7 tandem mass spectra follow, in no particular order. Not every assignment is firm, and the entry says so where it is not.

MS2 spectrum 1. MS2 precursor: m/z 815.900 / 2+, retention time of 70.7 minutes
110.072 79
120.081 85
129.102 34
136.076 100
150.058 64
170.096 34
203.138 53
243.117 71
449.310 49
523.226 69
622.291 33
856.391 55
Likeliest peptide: HDGNVVFSPLGLSSAM
Probability: 0.90
Elemental formula: C71H111N19O23S | Share of listed intensity explained: 53% | Bonds covered: 4 of 15 | Peptide ends: one end was not made by the enzyme | Order taken from the database: H1-V5, F7-S8, P9-A15
Explained peaks: 110.072: imm H, 120.081: imm F, 150.058: y1, 523.226: b5, 622.291: b6, 856.391: b8

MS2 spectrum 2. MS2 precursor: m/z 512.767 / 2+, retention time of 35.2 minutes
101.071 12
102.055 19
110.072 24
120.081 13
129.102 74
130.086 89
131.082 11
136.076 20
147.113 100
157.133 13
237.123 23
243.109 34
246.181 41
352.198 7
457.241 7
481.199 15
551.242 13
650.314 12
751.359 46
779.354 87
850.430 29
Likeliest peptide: TGLQEVEVK + a sodium ion in place of a proton (+21.982 Da) (site open)
Probability: 0.90
Explained peaks: 101.071: imm Q, 102.055: imm E, 129.102: y1-H2O, 130.086: y1-NH3, 131.082: a2, 147.113: y1, 246.181: y2, 551.242: b5, 650.314: b6, 751.359: a7, 779.354: b7

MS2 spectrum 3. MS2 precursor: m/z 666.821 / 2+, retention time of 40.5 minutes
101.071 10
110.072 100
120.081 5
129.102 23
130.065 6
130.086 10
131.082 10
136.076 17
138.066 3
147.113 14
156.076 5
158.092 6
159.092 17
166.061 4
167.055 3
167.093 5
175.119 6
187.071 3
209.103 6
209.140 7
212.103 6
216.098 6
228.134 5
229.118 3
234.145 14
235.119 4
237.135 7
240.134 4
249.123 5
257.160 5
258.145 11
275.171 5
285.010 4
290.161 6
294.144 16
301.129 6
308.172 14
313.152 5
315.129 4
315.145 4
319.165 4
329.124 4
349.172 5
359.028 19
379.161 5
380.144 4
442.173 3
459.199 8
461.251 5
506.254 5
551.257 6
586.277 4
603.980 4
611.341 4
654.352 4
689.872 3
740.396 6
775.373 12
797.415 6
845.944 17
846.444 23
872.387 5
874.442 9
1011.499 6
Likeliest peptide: unknown

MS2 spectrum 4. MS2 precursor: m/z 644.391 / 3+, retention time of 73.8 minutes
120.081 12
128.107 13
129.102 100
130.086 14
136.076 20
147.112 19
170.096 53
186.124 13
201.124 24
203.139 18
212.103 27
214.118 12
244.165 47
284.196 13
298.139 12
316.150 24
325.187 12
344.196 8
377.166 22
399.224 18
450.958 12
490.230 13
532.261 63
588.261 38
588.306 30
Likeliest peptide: no confident match

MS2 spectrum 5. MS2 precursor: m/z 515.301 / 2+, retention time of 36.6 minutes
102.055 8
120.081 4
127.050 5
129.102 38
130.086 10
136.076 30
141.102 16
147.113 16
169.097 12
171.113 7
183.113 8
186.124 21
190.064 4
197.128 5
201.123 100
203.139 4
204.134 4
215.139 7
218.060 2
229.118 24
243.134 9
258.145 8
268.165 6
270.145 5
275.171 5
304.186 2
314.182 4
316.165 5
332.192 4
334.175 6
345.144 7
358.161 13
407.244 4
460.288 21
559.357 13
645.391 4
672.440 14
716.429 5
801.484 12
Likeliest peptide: DLELVK[Carbamidomethyl]QK
Probability: 0.75
Explained peaks: 102.055: imm E, 129.102: y1-H2O, 130.086: y1-NH3, 147.113: y1, 201.123: a2, 215.139: LE-CO internal, 229.118: b2, 243.134: LE internal, 258.145: y2-NH3, 275.171: y2, 314.182: K[Carbamidomethyl]Q internal, 358.161: b3, 460.288: y3, 559.357: y4, 672.440: y5, 801.484: y6

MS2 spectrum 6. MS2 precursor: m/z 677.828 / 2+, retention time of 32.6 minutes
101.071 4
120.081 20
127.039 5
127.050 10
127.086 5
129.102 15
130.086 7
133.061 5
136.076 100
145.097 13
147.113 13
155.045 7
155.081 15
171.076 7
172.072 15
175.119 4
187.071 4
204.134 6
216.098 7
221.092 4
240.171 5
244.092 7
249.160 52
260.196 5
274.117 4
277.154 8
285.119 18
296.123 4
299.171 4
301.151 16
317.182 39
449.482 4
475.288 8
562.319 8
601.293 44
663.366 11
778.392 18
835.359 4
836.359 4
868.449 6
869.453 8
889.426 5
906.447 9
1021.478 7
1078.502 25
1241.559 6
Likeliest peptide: IYGN[Deamidated]QDTSSQLK
Probability: 0.98
Elemental formula: C57H91N15O23 | Share of listed intensity explained: 54% | Bonds covered: 10 of 11 | Order taken from the database: S9-Q10
Explained peaks: 101.071: imm Q, 129.102: y1-H2O, 130.086: y1-NH3, 136.076: imm Y, 147.113: y1, 216.098: SQ internal, 221.092: YG internal, 244.092: N[Deamidated]Q internal, 249.160: a2, 260.196: y2, 277.154: b2, 475.288: y4, 562.319: y5, 663.366: y6, 778.392: y7, 889.426: y8-NH3, 906.447: y8, 1021.478: y9, 1078.502: y10, 1241.559: y11

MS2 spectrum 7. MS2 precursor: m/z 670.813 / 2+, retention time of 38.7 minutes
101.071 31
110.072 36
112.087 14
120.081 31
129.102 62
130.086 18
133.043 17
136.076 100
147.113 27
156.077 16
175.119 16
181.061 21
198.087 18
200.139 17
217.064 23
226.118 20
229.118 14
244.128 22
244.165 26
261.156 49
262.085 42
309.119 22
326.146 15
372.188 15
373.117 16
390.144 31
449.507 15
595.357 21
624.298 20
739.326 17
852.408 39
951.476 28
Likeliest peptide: M[Oxidation]NQVLDAYENK
Probability: 0.99
Elemental formula: C56H89N15O21S | Share of listed intensity explained: 66% | Bonds covered: 7 of 10 | Peptide ends: one end was not made by the enzyme | Order taken from the database: M1-N2, A7-E9
Explained peaks: 101.071: imm Q, 129.102: y1-H2O, 130.086: y1-NH3, 136.076: imm Y, 147.113: y1, 198.087: b2-CH4SO, 229.118: LD internal, 244.128: y2-NH3, 261.156: y2, 262.085: b2, 326.146: b3-CH4SO, 372.188: y3-H2O, 373.117: b3-NH3, 390.144: b3, 624.298: y5, 739.326: y6, 852.408: y7, 951.476: y8

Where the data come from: Biological source: Equus caballus. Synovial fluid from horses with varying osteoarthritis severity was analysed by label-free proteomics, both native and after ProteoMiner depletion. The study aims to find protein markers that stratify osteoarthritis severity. Protein digestion was performed with trypsin. Mass spectrometer: Q Exactive.